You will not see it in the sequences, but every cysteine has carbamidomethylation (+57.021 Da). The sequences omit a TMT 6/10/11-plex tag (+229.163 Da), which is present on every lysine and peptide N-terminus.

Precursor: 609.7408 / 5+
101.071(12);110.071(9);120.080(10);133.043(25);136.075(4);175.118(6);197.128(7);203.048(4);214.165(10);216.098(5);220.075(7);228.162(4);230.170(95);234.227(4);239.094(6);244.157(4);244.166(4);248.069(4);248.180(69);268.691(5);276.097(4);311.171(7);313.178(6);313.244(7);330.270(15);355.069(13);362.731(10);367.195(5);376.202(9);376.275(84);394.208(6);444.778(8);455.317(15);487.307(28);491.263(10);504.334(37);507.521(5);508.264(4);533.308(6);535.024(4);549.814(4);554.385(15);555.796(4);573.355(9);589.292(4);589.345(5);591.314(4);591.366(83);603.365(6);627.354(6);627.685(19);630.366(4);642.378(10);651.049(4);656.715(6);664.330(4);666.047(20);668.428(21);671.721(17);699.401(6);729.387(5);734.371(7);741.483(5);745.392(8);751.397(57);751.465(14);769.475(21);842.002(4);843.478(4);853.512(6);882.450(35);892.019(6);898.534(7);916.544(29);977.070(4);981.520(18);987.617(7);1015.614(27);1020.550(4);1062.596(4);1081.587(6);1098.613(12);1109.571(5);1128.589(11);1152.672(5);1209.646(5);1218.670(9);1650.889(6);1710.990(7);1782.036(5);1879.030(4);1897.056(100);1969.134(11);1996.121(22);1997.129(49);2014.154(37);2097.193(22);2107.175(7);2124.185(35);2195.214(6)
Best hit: KPVNTFVHESLADVQAVCSQK
Certainty: 99%
Elemental formula: C126[13C]12H225N32[15N]3O39S
Cleavages seen: 12 of 20
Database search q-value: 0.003
Protein match: Ribonuclease pancreatic (RNASE1, P61823)
Protein positions: 67-87
Order taken from the database: K1-F6, V7-S10
Peak annotations:
101.071	immonium Q
110.071	immonium H
120.080	immonium F
133.043	immonium C(cam)
230.170	tag ion
244.157	y2-NH3++
311.171	internal-PVN
367.195	y4-H2O++
376.202	y4++
376.275	y1
487.307	y2-NH3
504.334	y2
533.308	b10+++
573.355	b6++
591.366	y3
666.047	b14+++
734.371	y4-NH3
751.397	y4
1062.596	b15++
1710.990	b11
1782.036	b12
1879.030	b13-H2O
1897.056	b13
1996.121	b14
1997.129	b14 isotope
2124.185	b15
2195.214	b16

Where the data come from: Source species: Mus musculus. Experimental condition: strain: C57BL/6J; genotype: wild type. The peptides come from proteins digested with trypsin. Spectra were acquired on Orbitrap Fusion Lumos.